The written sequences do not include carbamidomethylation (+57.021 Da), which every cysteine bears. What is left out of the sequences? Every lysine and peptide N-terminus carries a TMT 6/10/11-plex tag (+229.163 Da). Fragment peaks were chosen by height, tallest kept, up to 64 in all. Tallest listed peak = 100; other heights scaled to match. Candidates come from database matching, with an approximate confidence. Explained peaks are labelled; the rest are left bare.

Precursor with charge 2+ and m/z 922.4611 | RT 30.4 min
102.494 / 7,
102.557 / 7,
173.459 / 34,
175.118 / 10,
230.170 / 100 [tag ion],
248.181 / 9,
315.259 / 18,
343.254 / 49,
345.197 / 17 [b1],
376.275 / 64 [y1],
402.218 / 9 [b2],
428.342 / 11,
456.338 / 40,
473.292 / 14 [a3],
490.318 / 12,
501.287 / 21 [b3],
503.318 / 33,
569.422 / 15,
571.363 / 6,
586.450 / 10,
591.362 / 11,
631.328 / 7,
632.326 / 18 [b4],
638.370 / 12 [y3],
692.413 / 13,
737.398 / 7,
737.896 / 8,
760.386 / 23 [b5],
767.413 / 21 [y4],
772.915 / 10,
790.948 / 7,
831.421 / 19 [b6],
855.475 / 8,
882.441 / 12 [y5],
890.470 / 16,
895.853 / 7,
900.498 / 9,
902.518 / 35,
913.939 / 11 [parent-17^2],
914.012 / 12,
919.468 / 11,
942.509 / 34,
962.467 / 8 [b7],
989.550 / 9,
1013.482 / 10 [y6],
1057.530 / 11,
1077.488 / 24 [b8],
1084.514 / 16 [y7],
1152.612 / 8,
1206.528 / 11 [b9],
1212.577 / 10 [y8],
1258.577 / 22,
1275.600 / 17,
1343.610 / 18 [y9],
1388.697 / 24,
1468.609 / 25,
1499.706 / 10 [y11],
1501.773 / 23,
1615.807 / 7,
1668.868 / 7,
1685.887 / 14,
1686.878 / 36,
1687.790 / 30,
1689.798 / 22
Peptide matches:
1. DGVMQAMDEFDK: 0.90
Chemical formula: C73[13C]8H128N16[15N]2O26S2; Theoretical neutral mass: 1842.8898 Da; Matched intensity: 39%; Backbone bonds with an ion: 10 of 11; Taxon: Homo sapiens; Precursor neutral mass: 1842.908 Da

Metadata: The sample comes from Homo sapiens. Experimental condition: material: sperm from semen; clinical group: normal. The digesting enzyme was trypsin. MS/MS on Orbitrap Fusion, fragmentation by HCD.